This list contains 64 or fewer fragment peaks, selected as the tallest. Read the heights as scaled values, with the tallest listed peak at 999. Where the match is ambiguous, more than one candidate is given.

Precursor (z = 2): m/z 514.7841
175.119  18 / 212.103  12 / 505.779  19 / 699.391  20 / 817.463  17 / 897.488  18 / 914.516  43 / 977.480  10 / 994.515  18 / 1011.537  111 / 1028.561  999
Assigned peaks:
ion	m/z
y1 +R	175.119
y7	817.463
y8 +P	914.516
b2 +NP	212.103
y6-NH3	699.391
y8-NH3	897.488
parent-H2O²⁺	505.779
parent	1028.561
Best hit: NPTSVARQR
Posterior probability: 90%
Formula: C41H73N17O14; Monoisotopic mass: 1027.5523 Da; Mass error: +1.3 ppm; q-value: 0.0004; Order taken from the database: T3-Q8

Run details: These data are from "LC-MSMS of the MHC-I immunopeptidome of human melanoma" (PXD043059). The specimen is from Homo sapiens. Sample details: extract: MHC class I immunoprecipitated peptides. No enzymatic digestion preceded the measurement of these peptides. The instrument used was orbitrap.